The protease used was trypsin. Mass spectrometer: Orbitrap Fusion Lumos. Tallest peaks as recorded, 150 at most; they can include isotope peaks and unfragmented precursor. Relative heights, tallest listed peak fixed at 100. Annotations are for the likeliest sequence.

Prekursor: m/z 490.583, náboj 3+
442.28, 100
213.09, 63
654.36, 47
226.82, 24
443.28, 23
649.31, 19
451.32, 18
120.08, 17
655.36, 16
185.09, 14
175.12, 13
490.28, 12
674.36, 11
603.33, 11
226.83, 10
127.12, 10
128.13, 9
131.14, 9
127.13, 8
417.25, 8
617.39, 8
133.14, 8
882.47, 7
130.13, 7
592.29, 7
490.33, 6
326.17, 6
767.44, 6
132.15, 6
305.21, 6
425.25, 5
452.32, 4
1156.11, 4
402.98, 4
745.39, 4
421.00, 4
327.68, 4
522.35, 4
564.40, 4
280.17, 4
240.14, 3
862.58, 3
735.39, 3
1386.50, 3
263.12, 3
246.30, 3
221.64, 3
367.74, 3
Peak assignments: y1 (175.12), y3 (417.25), y4 (603.33), y5 (674.36), b3 (592.29), b4 (649.31), F immonium (120.08), intact tag (305.21), reporter (127.12), reporter (127.13), reporter (128.13), reporter (130.13), reporter (131.14), reporter (132.15), reporter (133.14)
Proposed peptide: (+304.21)-DGDGFAWIER
How sure: 0.95
Alternatives: none in contention
Bonds covered: 6 of 9; Precursor neutral mass: 1468.727 Da; Residues the ladder does not order: D1-D3, I8-E9